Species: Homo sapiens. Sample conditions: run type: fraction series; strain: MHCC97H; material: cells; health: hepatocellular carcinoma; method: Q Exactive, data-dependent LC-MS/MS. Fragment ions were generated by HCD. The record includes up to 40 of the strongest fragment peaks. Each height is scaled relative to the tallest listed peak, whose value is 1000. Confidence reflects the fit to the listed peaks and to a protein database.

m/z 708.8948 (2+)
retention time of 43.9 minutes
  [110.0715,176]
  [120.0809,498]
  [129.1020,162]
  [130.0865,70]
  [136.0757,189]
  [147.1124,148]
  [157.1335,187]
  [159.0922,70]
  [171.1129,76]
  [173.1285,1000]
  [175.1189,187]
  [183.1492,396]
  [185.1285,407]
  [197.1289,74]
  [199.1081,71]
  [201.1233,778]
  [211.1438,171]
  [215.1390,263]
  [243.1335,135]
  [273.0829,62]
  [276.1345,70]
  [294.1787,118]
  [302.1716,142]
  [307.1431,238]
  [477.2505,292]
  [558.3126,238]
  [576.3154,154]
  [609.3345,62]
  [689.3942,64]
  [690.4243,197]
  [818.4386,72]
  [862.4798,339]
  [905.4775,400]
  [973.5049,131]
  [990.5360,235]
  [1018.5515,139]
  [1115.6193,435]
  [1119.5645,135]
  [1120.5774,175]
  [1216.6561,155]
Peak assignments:
* 147.1124 = y1 +K
* 307.1431 = y2 +C(+57.02)
* 477.2505 = y4 +GL
* 576.3154 = y5 +V
* 689.3942 = y6 +L
* 818.4386 = y7 +E
* 905.4775 = y8 +S
* 1018.5515 = y9 +L
* 1115.6193 = y10 +P
* 558.3126 = y10++
* 1216.6561 = y11 +T
* 201.1233 = b2 +SI
* 302.1716 = b3 +T
* 129.1020 = y1-H2O
* 130.0865 = y1-NH3
* 173.1285 = a2
* 171.1129 = internal GL
* 183.1492 = internal PL-CO
* 197.1289 = internal IT-H2O
* 199.1081 = internal TP
* 211.1438 = internal PL
* 215.1390 = internal IT
* 243.1335 = internal EL
Shortlist:
- SITPLSELVGLC(+57.02)K - near certain
Precursor mass error: +4.0 ppm
Bond coverage: 10 of 12
Protein match: Condensin complex subunit 3 (NCAPG, Q9BPX3)
Position in protein: 306-318
Observed mass: 1415.775 Da